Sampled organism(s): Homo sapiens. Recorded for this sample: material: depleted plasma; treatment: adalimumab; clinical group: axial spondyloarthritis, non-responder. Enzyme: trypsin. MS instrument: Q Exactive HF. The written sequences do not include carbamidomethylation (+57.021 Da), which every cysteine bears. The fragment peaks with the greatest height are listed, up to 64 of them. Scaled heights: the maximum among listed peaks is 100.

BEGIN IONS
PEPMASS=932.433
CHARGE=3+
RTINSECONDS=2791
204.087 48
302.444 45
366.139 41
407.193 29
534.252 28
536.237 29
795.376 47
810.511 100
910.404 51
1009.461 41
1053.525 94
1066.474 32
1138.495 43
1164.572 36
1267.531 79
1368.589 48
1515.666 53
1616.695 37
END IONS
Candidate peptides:
  ADVKGHGATNDLTFTEEVDMKEMEK: 90%
Chemical formula: C117H187N31O44S2; Theoretical neutral mass: 2794.2790 Da; Matched intensity: 55%; Bonds covered: 11 of 24; Order taken from the database: A1-D11, M20-K21, M23-K25
Peak assignments:
407.193: y3
536.237: y4
795.376: y6
910.404: y7
1009.461: y8
1066.474: b11
1138.495: y9
1267.531: y10
1368.589: y11
1515.666: y12
1616.695: y13